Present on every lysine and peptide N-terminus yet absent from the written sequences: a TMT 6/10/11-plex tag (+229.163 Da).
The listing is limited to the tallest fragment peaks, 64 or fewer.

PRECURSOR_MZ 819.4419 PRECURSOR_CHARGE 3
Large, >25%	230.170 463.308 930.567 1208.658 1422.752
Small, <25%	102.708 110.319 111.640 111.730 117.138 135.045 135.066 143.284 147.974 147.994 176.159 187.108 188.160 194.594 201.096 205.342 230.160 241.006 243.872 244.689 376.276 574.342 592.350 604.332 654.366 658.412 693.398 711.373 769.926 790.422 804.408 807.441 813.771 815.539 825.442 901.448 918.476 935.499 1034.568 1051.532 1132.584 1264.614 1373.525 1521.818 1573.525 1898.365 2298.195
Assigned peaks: 376.276 = y1 +K | 463.308 = y2 +S | 592.350 = y3 +E | 693.398 = y4 +T | 807.441 = y5 +N | 935.499 = y6 +Q | 1034.568 = y7 +V | 815.539 = b3 +LKD | 930.567 = b4 +D | 1208.658 = b6 +YD | 654.366 = b7^2 +V | 1422.752 = b8 +D | 1521.818 = b9 +V | 825.442 = b10^2 +Q | 574.342 = y3-18 | 790.422 = y5-17 | 918.476 = y6-17 | 813.771 = prec-17^3 | 230.170 = whole tag
Suggested sequence: LKDDYDVDVQNTESK
Probability correct: 99%
Not ruled out: none close
Formula: C98[13C]12H177N22[15N]3O37 | Calculated monoisotopic mass: 2455.3051 Da | Cleavages seen: 11 of 14 | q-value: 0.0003 | From protein: SUN domain-containing ossification factor (SUCO, A0A8C0LZV5) | Residues: 85-99 | Precursor neutral mass: 2455.304 Da | Order not shown by the fragments: L1-D3, Y5-D6

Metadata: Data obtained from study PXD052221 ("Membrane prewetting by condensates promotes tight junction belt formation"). The sample derives from Canis lupus familiaris. The sample: strain: MDCK-II. The proteins were cleaved with trypsin. Instrument of acquisition: Orbitrap Fusion Lumos.